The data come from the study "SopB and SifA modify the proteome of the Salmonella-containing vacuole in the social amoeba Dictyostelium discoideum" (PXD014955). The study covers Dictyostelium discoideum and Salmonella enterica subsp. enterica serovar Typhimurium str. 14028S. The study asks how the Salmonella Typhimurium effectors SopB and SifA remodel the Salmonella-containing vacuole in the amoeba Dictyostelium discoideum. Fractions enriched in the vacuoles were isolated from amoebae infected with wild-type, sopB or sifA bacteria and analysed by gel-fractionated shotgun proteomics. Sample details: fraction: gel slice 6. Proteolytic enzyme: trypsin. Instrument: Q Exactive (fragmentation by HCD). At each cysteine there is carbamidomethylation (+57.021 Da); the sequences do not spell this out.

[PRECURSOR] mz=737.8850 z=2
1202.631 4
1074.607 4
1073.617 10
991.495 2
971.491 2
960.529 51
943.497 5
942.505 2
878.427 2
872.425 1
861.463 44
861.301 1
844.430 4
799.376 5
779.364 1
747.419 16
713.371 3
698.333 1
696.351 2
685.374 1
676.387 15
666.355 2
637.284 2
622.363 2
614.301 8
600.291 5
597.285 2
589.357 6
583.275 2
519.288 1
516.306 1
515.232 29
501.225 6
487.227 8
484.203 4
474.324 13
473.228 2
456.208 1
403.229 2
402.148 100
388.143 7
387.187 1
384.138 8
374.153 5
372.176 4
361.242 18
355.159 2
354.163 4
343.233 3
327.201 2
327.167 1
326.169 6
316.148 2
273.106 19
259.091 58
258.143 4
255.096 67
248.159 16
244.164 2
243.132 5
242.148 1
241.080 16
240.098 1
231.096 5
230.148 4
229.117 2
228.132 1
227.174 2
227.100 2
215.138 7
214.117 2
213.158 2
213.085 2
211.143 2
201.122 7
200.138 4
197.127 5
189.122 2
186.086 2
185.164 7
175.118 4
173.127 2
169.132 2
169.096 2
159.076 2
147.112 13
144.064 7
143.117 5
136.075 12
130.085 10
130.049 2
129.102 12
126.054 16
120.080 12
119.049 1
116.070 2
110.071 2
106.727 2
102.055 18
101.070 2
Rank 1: (ac)-TEEIVNASDILTK (high, 99%)
PTMs: acetylation on the N-terminus | Chemical formula: C63H107N15O25 | Precursor mass error: -0.5 ppm | Cleavages seen: 12 of 12 | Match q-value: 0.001 | From protein: Ribosome biogenesis regulatory protein homolog (rrs1, Q869Q2) | Residues: 2-14 | Organism: Dictyostelium discoideum | Observed mass: 1473.755 Da | Order not shown by the fragments: none
Labelled peaks:
  147.112 y1
  248.159 y2
  361.242 y3
  474.324 y4
  589.357 y5
  676.387 y6
  747.419 y7
  861.463 y8
  960.529 y9
  1073.617 y10
  666.355 y12²⁺
  144.064 b1
  273.106 b2
  402.148 b3
  515.232 b4
  614.301 b5
  799.376 b7
  129.102 y1-H2O
  130.085 y1-NH3
  230.148 y2-H2O
  343.233 y3-H2O
  844.430 y8-NH3
  943.497 y9-NH3
  255.096 b2-H2O
  384.138 b3-H2O
  116.070 a1
  374.153 a3
  159.076 int. AS
  185.164 int. IV-CO
  186.086 int. NA
  197.127 int. LT-H2O
  201.122 int. DI-CO
  213.158 int. IV
  214.117 int. VN
  215.138 int. LT
  227.174 int. IL
  229.117 int. DI
  231.096 int. EE-CO
  241.080 int. EE-H2O
  243.132 int. EI
  259.091 int. EE
  316.148 int. SDI
  327.201 int. IVN
  354.163 int. EEI-H2O
  372.176 int. EEI
  387.187 int. ASDI
  388.143 int. NASD
  102.055 imm. E